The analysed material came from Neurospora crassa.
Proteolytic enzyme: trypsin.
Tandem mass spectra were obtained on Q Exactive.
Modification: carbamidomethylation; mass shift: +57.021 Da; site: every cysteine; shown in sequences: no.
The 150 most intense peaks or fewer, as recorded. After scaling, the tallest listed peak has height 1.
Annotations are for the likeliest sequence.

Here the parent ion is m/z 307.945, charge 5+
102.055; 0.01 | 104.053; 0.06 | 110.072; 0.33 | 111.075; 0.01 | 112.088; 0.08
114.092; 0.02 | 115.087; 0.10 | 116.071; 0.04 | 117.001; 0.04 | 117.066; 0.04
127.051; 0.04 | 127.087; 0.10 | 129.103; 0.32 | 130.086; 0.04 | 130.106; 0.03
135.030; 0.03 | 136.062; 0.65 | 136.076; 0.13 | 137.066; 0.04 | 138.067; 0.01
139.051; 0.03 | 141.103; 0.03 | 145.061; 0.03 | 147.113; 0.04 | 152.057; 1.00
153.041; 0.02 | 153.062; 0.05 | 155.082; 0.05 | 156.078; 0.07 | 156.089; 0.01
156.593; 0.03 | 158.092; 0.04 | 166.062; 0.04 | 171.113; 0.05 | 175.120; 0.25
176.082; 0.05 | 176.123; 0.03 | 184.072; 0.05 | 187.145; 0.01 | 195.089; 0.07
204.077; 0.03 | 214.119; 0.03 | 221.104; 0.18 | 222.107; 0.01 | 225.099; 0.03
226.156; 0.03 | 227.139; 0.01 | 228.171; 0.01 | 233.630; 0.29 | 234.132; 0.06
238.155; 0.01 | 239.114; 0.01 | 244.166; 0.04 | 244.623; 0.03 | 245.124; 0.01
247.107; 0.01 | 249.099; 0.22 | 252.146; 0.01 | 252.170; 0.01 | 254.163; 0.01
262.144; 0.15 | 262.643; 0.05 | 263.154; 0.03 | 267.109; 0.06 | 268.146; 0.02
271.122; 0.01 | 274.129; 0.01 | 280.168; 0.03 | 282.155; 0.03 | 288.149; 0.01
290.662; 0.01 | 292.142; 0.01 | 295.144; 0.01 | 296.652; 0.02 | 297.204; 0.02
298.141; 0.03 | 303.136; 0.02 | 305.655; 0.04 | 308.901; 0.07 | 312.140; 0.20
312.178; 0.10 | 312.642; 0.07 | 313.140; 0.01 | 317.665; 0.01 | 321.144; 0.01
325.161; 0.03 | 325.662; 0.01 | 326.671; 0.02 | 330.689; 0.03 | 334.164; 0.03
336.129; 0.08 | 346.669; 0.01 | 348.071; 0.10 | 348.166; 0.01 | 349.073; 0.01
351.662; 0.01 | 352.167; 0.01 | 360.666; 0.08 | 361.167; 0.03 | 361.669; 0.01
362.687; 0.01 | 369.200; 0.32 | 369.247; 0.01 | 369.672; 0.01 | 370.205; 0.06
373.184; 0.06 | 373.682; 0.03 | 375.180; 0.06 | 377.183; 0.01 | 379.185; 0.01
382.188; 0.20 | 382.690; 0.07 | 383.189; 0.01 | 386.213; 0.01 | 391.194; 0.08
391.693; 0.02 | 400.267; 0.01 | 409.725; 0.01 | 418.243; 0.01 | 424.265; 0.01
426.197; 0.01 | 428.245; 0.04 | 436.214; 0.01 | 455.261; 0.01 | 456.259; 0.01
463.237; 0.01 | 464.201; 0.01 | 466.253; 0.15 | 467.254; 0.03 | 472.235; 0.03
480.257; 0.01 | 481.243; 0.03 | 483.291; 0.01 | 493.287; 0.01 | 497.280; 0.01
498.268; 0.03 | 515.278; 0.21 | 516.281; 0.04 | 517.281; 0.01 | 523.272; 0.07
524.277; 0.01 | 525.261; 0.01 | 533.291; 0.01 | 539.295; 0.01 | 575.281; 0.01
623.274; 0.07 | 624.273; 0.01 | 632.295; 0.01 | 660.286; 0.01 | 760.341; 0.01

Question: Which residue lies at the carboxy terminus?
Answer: R = arginine.

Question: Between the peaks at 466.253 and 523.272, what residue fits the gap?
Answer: Observed 57.019, residue mass 57.021, matched to glycine (G).

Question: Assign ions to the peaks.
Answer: y1 175.120, y2 312.178, y2++ 156.593, y3 369.200, y4 466.253, y4++ 233.630, y4+++ 156.089, y5 523.272, y5++ 262.144, y6++ 305.655, y7++ 334.164, b2 267.109, b5++ 321.144, b6++ 369.672, y1-NH3 158.092, y6-H2O++ 296.652, y7-H2O++ 325.161, b2-H2O 249.099, b3-H2O 336.129, b5-H2O 623.274, b5-H2O++ 312.140, b6-H2O++ 360.666, a1 102.055, a2 239.114, int(PGH) 292.142, int(SMR) 375.180, int(SMRP) 472.235, imm. M 104.053, imm. H 110.072, imm. R-NH3 112.088, imm. H isotope 111.075, y1 isotope 176.123, y4++ isotope 234.132, y5++ isotope 262.643, b5-H2O++ isotope 312.642, y7-H2O++ isotope 325.662, b6-H2O++ isotope 361.167, b6-H2O++ 2nd isotope 361.669, y3 isotope 370.205, y4 isotope 467.254, y5 isotope 524.277, b5-H2O isotope 624.273

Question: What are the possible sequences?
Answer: EHSMRPMGSGPGHR - 99%

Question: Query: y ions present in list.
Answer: y1, y2, y3, y4, y5, y6 and y7.

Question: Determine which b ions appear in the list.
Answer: b2, b5 and b6.